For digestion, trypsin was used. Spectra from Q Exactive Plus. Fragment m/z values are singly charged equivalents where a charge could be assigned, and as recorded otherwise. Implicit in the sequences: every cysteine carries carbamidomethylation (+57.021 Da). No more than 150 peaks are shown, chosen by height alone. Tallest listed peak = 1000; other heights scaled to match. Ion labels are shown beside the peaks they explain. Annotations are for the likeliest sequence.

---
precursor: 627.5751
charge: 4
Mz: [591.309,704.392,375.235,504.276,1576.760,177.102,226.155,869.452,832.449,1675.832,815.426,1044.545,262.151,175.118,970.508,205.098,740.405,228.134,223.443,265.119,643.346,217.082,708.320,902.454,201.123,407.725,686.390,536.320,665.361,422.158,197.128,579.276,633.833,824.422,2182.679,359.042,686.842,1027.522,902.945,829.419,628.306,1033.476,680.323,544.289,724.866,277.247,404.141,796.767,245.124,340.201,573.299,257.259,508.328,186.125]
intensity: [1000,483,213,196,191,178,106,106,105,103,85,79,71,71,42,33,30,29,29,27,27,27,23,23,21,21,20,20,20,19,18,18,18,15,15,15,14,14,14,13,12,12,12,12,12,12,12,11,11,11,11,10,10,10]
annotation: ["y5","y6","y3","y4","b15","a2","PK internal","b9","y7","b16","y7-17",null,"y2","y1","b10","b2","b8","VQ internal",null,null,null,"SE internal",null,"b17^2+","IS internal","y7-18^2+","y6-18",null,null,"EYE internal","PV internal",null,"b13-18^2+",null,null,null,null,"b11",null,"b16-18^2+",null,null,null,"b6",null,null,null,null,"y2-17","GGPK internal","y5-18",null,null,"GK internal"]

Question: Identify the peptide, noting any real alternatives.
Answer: GFGGPKPVETGKEYEVQISEISR
ID confidence: almost certain

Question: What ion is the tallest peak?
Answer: The m/z 591.309 peak is y5, meaning the last 5 residues (SEISR), charge 1+.

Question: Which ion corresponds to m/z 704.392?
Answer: The peak at m/z 704.392 is y6: the last 6 residues (ISEISR), charge 1+.

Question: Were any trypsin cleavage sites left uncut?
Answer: The number of missed sites is 1: after K12.

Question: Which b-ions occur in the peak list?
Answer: b2, b6, b8, b9, b10, b11, b15, b16 and b17.